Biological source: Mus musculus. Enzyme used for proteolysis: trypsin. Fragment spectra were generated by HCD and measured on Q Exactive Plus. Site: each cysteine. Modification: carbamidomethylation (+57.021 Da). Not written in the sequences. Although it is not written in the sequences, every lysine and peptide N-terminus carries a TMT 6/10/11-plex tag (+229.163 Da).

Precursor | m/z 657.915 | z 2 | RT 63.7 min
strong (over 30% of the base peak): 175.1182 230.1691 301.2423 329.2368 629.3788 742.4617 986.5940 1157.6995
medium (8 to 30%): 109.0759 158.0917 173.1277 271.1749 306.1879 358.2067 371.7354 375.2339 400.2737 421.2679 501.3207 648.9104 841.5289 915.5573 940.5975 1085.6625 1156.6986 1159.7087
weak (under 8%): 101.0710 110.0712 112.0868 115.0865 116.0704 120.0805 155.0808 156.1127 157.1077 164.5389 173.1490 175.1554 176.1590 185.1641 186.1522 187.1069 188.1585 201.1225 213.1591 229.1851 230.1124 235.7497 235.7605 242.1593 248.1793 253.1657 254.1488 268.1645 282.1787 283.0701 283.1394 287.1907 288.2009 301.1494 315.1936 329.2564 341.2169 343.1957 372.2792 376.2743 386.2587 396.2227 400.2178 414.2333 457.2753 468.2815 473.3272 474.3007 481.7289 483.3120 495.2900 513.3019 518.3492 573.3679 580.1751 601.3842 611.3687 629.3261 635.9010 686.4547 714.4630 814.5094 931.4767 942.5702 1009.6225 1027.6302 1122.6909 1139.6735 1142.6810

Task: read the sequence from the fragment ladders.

A precursor at m/z 657.915 with charge 2+ means a neutral mass of 1313.815 Da.

The y series goes from the C-terminus, and its starting value is water plus a proton (19.018):
y1 175.1182: +156.1004 = R
y2 288.2009: +113.0827 = L/I
y3 375.2339: +87.0330 = S
y4 474.3007: +99.0668 = V
y5 573.3679: +99.0672 = V
y6 686.4547: +113.0868 = L/I
y7 814.5094: +128.0547 = Q
y8 915.5573: +101.0479 = T
y9 986.5940: +71.0367 = A
From the final y ion to the full peptide (MH+): 328.23 = V with the terminal +229.16

b series, N-terminal end first, starting from the mass of a proton (1.007):
b1 329.2368: +328.2295 = V with the terminal +229.16
b2 400.2737: +71.0369 = A
b3 501.3207: +101.0470 = T
b4 629.3788: +128.0581 = Q
b5 742.4617: +113.0829 = L/I
b6 841.5289: +99.0672 = V
b7 940.5975: +99.0686 = V
b8 1027.6302: +87.0327 = S
Last b -> MH+ - H2O (whole peptide): 269.18 = a gap, perhaps L/I + R

Spectrum assigned to VATQLVVSIR (calc. 1313.823 Da). The steps do not tell L from I, so the letters chosen there are not shown by the ladders.

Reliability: 99%
Labelled peaks: 230.1691 [tag ion]; 175.1182 [y(1)]; 742.4617 [b(5)]; 629.3788 [b(4)]; 329.2368 [b(1)]; 301.2423 [a(1)]; 986.5940 [y(9)]; 841.5289 [b(6)]; 400.2737 [b(2)]; 158.0917 [y(1)-NH3]; 173.1277 [internal-SI-CO]; 501.3207 [b(3)]; 271.1749 [y(2)-NH3]; 940.5975 [b(7)]; 648.9104 [parent-H2O 2+]; 358.2067 [y(3)-NH3]; 915.5573 [y(8)]; 375.2339 [y(3)]; 288.2009 [y(2)]; 201.1225 [internal-SI]; 1009.6225 [b(8)-H2O]; 474.3007 [y(4)]; 814.5094 [y(7)]; 301.1494 [internal-ATQ]; 414.2333 [internal-ATQL]; 573.3679 [y(5)]; 343.1957 [internal-TQL]; 1027.6302 [b(8)]; 686.4547 [y(6)]; 112.0868 [R-NH3 immonium]; 283.1394 [internal-ATQ-H2O]; 372.2792 [a(2)]; 611.3687 [b(4)-H2O]; 230.1124 [internal-TQ]; 483.3120 [b(3)-H2O]; 457.2753 [y(4)-NH3]; 101.0710 [Q immonium]; 601.3842 [a(4)]; 473.3272 [a(3)]; 714.4630 [a(5)]; 187.1069 [internal-VS]; 213.1591 [internal-LV]; 341.2169 [internal-QLV]; 157.1077 [y(1)-H2O]; 287.1907 [y(5) 2+]; 185.1641 [internal-LV-CO]